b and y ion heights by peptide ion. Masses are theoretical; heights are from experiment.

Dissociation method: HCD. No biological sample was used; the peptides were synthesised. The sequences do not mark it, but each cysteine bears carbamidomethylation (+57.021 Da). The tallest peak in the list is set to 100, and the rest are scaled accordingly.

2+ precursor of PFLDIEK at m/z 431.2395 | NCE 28
147.113 <29> y1
245.128 <39> b2
276.155 <19> y2
358.213 <7> b3
389.239 <24> y3
473.239 <36> b4
504.266 <23> y4
617.350 <69> y5
764.419 <100> y6

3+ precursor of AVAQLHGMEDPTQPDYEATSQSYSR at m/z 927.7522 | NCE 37
171.113 <35> b2
175.119 <18> y1
242.150 <6> b3
262.151 <11> y2
370.208 <16> b4
425.214 <11> y3
483.293 <12> b5
512.246 <25> y4
526.745 <3> b10^2+
620.352 <32> b6
625.795 <3> b12^2+
640.305 <15> y5
677.373 <23> b7
702.307 <6> y12^2+
727.337 <42> y6
808.413 <20> b8
828.385 <59> y7
865.387 <2> y15^2+
899.422 <85> y8
937.456 <26> b9
1028.464 <48> y9
1052.483 <99> b10
1149.536 <2> b11
1191.528 <55> y10
1250.583 <9> b12
1306.555 <24> y11
1378.642 <14> b13
1403.607 <100> y12
1531.666 <2> y13
1632.714 <2> y14

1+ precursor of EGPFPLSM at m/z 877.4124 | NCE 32
150.058 <2> y1
187.071 <6> b2
237.090 <22> y2
284.124 <15> b3
350.174 <5> y3
431.193 <4> b4
447.227 <100> y4
528.245 <8> b5
594.296 <4> y5
641.329 <6> b6
691.348 <7> y6
728.361 <3> b7

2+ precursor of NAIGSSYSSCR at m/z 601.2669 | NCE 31
175.119 <3> y1
186.087 <38> b2
299.171 <25> b3
335.150 <1> y2
356.193 <2> b4
422.182 <3> y3
508.727 <4> y9^2+
509.214 <10> y4
672.277 <10> y5
759.309 <13> y6
846.341 <15> y7
903.362 <100> y8
1016.447 <25> y9

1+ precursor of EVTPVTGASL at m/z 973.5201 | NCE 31
219.134 <15> y2
229.118 <7> b2
290.171 <4> y3
330.166 <15> b3
427.219 <7> b4
448.240 <37> y5
526.287 <15> b5
627.335 <6> b6
644.361 <100> y7
684.356 <4> b7
745.409 <17> y8
755.393 <12> b8
842.425 <5> b9

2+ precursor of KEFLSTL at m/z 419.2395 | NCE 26
132.102 <100> y1
233.150 <43> y2
258.145 <10> b2
405.213 <10> b3
518.297 <32> b4
605.329 <28> b5
706.377 <54> b6

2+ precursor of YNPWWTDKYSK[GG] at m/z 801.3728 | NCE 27
261.156 <13> y1
278.114 <22> b2
348.188 <9> y2
375.166 <3> b3
511.251 <3> y3
561.246 <6> b4
614.293 <4> y8^2+
639.346 <5> y4
662.820 <100> y9^2+
719.841 <8> y10^2+
754.373 <6> y5
855.421 <33> y6
1041.500 <61> y7
1227.579 <12> y8
1324.632 <30> y9

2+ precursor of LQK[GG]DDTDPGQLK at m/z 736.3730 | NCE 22
147.113 <5> y1
242.150 <14> b2
260.197 <4> y2
484.288 <16> b3
542.330 <100> y5
599.315 <6> b4
606.778 <3> b10^2+
615.802 <45> y10^2+
657.357 <5> y6
663.320 <5> b11^2+
679.831 <17> y11^2+
758.404 <6> y7
815.389 <3> b6
873.431 <10> y8
930.416 <70> b7
988.458 <26> y9
1212.549 <7> b10
1230.596 <32> y10
1325.633 <4> b11

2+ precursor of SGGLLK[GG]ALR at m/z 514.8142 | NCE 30
145.061 <9> b2
175.119 <26> y1
202.082 <26> b3
288.203 <14> y2
301.193 <3> y4^2+
315.166 <31> b4
357.735 <21> y5^2+
359.240 <44> y3
414.277 <24> y6^2+
428.250 <11> b5
442.787 <19> y7^2+
471.298 <11> y8^2+
601.378 <89> y4
670.388 <8> b6
714.462 <100> y5
741.425 <3> b7
827.546 <9> y6
854.509 <6> b8
884.568 <11> y7
941.589 <2> y8

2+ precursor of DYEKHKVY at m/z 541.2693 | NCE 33
182.081 <34> y1
279.098 <20> b2
281.150 <12> y2
401.198 <38> b6^2+
402.224 <7> y6^2+
408.140 <5> b3
409.245 <11> y3
450.732 <100> b7^2+
483.756 <11> y7^2+
546.303 <11> y4
674.398 <12> y5
801.389 <16> b6
803.441 <12> y6
900.457 <7> b7

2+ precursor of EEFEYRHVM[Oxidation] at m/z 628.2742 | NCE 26
166.053 <73> y1
259.092 <53> b2
265.122 <23> y2
496.217 <37> b7^2+
499.232 <100> y7^2+
545.751 <63> b8^2+
558.282 <13> y4
563.753 <26> y8^2+
721.345 <49> y5
850.388 <35> y6
854.368 <17> b6
991.427 <53> b7
997.456 <63> y7
1090.495 <45> b8